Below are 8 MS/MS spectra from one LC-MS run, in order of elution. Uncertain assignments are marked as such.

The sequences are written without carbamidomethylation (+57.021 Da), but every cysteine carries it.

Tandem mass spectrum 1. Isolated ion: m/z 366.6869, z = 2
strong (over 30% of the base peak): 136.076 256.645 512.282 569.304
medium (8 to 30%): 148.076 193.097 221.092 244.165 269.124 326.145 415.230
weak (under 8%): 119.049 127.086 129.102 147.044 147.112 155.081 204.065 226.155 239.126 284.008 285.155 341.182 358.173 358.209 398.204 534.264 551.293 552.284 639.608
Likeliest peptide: YGPGNPK (confidence 99%)
Precursor mass error: -1.4 ppm; Bond coverage: 6 of 6
Interpreted peaks:
mz,ion
127.086,int GP-CO
129.102,y1-H2O+
136.076,imm(Y)
147.112,y1+
155.081,int GP
193.097,a2+
221.092,b2+
226.155,y2-H2O+
244.165,y2+
256.645,y5++
269.124,int PGN
285.155,y6++
326.145,int GPGN
341.182,y3-NH3+
358.173,parent-NH3++
358.209,y3+
398.204,y4-NH3+
415.230,y4+
512.282,y5+
569.304,y6+

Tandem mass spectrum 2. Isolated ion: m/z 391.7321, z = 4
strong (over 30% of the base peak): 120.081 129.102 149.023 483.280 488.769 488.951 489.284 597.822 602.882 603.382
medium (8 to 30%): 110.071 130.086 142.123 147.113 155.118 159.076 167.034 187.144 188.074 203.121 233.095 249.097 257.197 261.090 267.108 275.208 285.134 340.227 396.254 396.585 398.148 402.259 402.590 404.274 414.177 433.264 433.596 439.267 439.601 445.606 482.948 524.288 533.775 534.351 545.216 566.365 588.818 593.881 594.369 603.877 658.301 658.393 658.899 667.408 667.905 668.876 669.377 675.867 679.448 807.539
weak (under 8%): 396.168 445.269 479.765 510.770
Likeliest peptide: VMEHFIKLYKKK (confidence 99%)
Precursor mass error: -0.9 ppm; Bond coverage: 9 of 11
Interpreted peaks:
mz,ion
110.071,imm(H)
120.081,imm(F)
129.102,y1-H2O+
130.086,y1-NH3+
147.113,y1+
203.121,a2+
257.197,y2-H2O+
275.208,y2+
340.227,y5++
396.168,int EHF-H2O
398.148,int MEH
402.259,y9+++
402.590,y9+++ M+1
404.274,y6++
414.177,int EHF
445.269,y10+++
445.606,y10+++ M+1
488.951,y11+++
489.284,y11+++ M+1
534.351,y8++
545.216,int MEHF
566.365,y4+
594.369,y9-NH3++
602.882,y9++
603.382,y9++ M+1
658.393,y10-H2O++
658.899,y10-H2O++ M+1
667.408,y10++
667.905,y10++ M+1
679.448,y5+
807.539,y6+

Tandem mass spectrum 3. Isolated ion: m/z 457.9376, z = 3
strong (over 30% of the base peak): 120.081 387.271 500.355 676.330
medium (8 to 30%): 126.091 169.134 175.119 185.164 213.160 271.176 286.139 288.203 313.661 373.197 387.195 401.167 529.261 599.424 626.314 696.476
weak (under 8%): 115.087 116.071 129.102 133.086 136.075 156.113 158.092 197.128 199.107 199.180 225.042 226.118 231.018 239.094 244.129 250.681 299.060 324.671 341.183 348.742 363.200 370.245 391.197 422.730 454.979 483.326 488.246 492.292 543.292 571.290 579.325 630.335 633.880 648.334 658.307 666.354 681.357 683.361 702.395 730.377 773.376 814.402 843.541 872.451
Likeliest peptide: [Acetyl]-DKDKFPVLVLR (confidence 99%)
Precursor mass error: -0.9 ppm; Bond coverage: 9 of 10
Interpreted peaks:
mz,ion
120.081,imm(F)
158.092,y1-NH3+
169.134,int PV-CO
175.119,y1+
185.164,int VL-CO
197.128,int PV
213.160,int VL
244.129,int KD
250.681,y4++
271.176,y2-NH3+
286.139,b2+
288.203,y2+
348.742,y6++
370.245,y3-NH3+
387.195,b6++
387.271,y3+
391.197,int DKF
401.167,b3+
483.326,y4-NH3+
488.246,int DKFP
500.355,y4+
529.261,b4+
599.424,y5+
648.334,a5+
676.330,b5+
696.476,y6+
773.376,b6+
843.541,y7+
872.451,b7+

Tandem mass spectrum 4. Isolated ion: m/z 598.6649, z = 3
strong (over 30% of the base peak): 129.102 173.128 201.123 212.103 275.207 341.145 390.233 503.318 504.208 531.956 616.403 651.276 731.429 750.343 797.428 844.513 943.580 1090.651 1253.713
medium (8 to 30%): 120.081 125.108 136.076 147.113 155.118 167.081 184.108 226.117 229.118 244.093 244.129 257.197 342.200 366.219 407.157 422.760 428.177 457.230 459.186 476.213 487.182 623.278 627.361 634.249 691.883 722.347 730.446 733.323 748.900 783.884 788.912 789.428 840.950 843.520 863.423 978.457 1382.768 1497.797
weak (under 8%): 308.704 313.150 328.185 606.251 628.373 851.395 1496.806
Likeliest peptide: LSPNEYFVLDIIN[Deamidated]KK (confidence 90%)
Precursor mass error: +6.6 ppm; Bond coverage: 14 of 14
Interpreted peaks:
mz,ion
120.081,imm(F)
129.102,y1-H2O+
136.076,imm(Y)
147.113,y1+
173.128,a2+
184.108,int PN-CO
201.123,b2+
212.103,int PN
229.118,int LD
244.093,int NE
244.129,int N[Deamidated]K
257.197,y2-H2O+
275.207,y2+
308.704,y5++
328.185,int VLD
341.145,int PNE
342.200,int LDI
366.219,y6++
390.233,y3+
407.157,int NEY
422.760,y7++
428.177,int SPNE
457.230,int DIIN[Deamidated]
503.318,y4+
504.208,int PNEY
531.956,y13+++
616.403,y5+
627.361,y10++
651.276,int PNEYF
691.883,y11++
731.429,y6+
748.900,y12++
750.343,int PNEYFV
788.912,y13-NH3++
797.428,y13++
840.950,y14++
844.513,y7+
851.395,b7+
943.580,y8+
1090.651,y9+
1253.713,y10+
1382.768,y11+
1496.806,y12+
1497.797,y12+ M+1

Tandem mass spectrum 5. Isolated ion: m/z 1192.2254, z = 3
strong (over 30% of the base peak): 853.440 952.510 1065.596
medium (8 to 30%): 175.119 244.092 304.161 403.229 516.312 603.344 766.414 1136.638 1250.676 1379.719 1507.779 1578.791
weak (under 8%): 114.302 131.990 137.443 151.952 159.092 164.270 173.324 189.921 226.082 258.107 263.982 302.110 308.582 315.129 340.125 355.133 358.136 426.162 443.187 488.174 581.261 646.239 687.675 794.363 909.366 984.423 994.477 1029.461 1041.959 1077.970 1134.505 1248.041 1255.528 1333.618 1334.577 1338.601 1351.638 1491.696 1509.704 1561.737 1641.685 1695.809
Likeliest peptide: [Carbamyl]-ENNPPGCHIFTVSAQDADAQENALVSYSLVER (confidence 90%)
Precursor mass error: +3.2 ppm; Bond coverage: 14 of 31
Interpreted peaks:
mz,ion
175.119,y1+
244.092,int QD
258.107,int QE
304.161,y2+
315.129,int AQD
403.229,y3+
443.187,int AQEN
516.312,y4+
603.344,y5+
766.414,y6+
853.440,y7+
952.510,y8+
1065.596,y9+
1136.638,y10+
1250.676,y11+
1255.528,b23++
1379.719,y12+
1507.779,y13+
1578.791,y14+

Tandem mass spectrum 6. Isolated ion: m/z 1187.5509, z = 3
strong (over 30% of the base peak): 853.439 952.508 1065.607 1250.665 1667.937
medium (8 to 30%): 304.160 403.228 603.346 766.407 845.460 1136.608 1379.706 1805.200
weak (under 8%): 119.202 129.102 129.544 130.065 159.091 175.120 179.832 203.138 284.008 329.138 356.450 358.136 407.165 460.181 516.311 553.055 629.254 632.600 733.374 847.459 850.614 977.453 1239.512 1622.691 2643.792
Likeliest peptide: ENNPPGCHIFTVSARDADAQENALVSYSLVER selected as M+1 (confidence 35%); alternatively ENNPPGCHIFTVSARDADAQ[Deamidated]ENALVSYSLVER (confidence 35%); alternatively EN[Deamidated]NPPGCHIFTVSARDADAQENALVSYSLVER (confidence 5%); alternatively ENN[Deamidated]PPGCHIFTVSARDADAQENALVSYSLVER (confidence 5%)
Interpreted peaks for the leading candidate:
mz,ion
175.120,y1+
304.160,y2+
358.136,b3+
403.228,y3+
516.311,y4+
603.346,y5+
766.407,y6+
853.439,y7+
952.508,y8+
1065.607,y9+
1250.665,y11+
1379.706,y12+

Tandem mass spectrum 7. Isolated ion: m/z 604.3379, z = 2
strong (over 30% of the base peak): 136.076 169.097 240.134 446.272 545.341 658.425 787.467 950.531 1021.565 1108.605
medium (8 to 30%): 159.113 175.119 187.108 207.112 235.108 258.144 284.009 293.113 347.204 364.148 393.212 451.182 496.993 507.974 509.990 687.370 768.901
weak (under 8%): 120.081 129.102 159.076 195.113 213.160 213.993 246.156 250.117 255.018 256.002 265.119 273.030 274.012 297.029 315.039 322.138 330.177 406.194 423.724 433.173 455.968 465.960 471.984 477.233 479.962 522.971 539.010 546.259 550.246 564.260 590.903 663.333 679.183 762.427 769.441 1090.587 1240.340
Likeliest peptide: VSAYELVVTAR (confidence 99%)
Precursor mass error: +0.3 ppm; Bond coverage: 10 of 10
Interpreted peaks:
mz,ion
136.076,imm(Y)
159.076,int SA
159.113,a2+
169.097,b2-H2O+
175.119,y1+
187.108,b2+
207.112,int AY-CO
213.160,int LV
235.108,int AY
240.134,b3-H2O+
246.156,y2+
258.144,b3+
265.119,int YE-CO
293.113,int YE
322.138,int SAY
330.177,y3-NH3+
347.204,y3+
364.148,int AYE
406.194,int YEL
446.272,y4+
451.182,int SAYE
477.233,int AYEL
545.341,y5+
550.246,b5+
658.425,y6+
663.333,b6+
787.467,y7+
950.531,y8+
1021.565,y9+
1090.587,y10-H2O+
1108.605,y10+

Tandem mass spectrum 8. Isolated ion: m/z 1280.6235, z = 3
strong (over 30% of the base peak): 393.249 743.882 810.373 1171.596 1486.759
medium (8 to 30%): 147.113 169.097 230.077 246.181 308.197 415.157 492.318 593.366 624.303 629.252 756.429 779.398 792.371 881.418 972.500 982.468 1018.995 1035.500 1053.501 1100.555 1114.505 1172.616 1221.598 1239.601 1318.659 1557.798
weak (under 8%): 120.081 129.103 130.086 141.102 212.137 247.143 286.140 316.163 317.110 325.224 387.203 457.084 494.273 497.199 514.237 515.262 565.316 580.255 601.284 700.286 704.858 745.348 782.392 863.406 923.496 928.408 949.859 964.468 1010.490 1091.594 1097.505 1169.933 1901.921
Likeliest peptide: DGGSPPLWATASVSVEVADVNDNAPAFAQSEYTVFVK selected as M+1 (confidence 85%)
Bond coverage: 20 of 36
Interpreted peaks:
mz,ion
120.081,imm(F)
129.103,y1-H2O+
130.086,y1-NH3+
141.102,int AP-CO
147.113,y1+
169.097,int AP
230.077,b3+
246.181,y2+
247.143,int VF
286.140,int VAD
308.197,int PPL
316.163,int PAF
317.110,b4+
387.203,int APAF
393.249,y3+
415.157,int NDNA
492.318,y4+
494.273,int PPLW
515.262,int PAFAQ
565.316,int PPLWA
593.366,y5+
624.303,b7+
743.882,y13++
756.429,y6+
779.398,y14++
792.371,b8-H2O+
810.373,b8+
863.406,b9-H2O+
881.418,b9+
972.500,y8+
982.468,b10+
1035.500,b11-H2O+
1053.501,b11+
1100.555,y9+
1171.596,y10+
1221.598,b13-H2O+
1239.601,b13+
1318.659,y11+
1486.759,y13+
1557.798,y14+

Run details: The sample was sourced from Homo sapiens. Proteolysis was carried out with trypsin. Fragmentation by HCD.